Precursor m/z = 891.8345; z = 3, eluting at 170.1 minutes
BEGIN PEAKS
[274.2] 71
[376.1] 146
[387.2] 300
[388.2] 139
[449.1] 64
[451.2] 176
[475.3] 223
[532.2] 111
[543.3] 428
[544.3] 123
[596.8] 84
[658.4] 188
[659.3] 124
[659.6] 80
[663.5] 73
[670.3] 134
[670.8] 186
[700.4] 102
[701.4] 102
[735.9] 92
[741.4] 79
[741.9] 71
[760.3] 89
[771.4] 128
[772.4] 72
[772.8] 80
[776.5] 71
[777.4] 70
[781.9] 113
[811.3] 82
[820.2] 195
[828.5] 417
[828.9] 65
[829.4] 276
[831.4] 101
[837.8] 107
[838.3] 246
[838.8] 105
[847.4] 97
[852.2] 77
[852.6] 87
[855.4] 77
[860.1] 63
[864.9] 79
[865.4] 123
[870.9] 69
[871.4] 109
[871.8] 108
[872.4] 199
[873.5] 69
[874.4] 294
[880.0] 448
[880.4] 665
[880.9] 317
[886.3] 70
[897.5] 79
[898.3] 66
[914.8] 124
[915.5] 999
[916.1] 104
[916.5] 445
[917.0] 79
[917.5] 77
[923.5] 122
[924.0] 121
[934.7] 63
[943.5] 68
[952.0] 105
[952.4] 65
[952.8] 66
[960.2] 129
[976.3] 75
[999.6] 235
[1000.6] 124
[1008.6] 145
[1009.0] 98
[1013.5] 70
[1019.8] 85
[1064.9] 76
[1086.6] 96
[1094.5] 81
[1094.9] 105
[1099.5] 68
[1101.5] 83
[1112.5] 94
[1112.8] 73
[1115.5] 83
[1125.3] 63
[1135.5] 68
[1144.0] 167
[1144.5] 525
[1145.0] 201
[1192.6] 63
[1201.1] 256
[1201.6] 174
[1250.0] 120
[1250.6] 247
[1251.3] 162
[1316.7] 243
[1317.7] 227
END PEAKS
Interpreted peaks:
274.2	y2
387.2	y3
475.3	b2
543.3	y5
544.3	y5 isotope
658.4	y6
670.3	b11-H2O²⁺
700.4	b5
771.4	y7
781.9	b13²⁺
828.5	b6
828.9	b14-H2O²⁺
831.4	y15²⁺
880.4	y16²⁺
897.5	b7-H2O
915.5	b7
923.5	y17²⁺
952.0	b16²⁺
999.6	y9
1000.6	y9 isotope
1008.6	b17²⁺
1094.5	b19²⁺
1144.5	b20²⁺
1192.6	b10-H2O
1316.7	y12
1317.7	y12 isotope
Candidate: (+304.21)-AVGPAQSPPTFGFLLDIDGVLVR
Confidence: 99%
Modified residues: a TMTpro tag on the N-terminus
Chemical formula: C118[13C]7H198N28[15N]2O34
Calculated monoisotopic mass: 2672.4862 Da
Error: -1.7 ppm
Explained intensity: 40%
Protein: Haloacid dehalogenase-like hydrolase domain-containing 5 (HDHD5, Q9BXW7)
Location: 37-59

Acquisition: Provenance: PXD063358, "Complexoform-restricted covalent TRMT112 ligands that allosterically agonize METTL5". organism=Homo sapiens. Sample details: strain: Ramos; material: cells; extract: streptavidin enrichment of probe-labelled proteins (protein-directed ABPP); method: TMT multiplex, MS3, Orbitrap; multiplexed conditions: DMSO or competitors FWG-1A, FWG-1B, FWG-2A, FWG-2B (50 µM, 3 h) followed by alkyne probes FWG-3A, FWG-3B, FWG-4A, FWG-4B (10 µM, 1 h); fraction: 10. Enzyme used for proteolysis: trypsin. Fragmentation technique: CID. The fragment scans are low resolution (about ±0.5 m/z).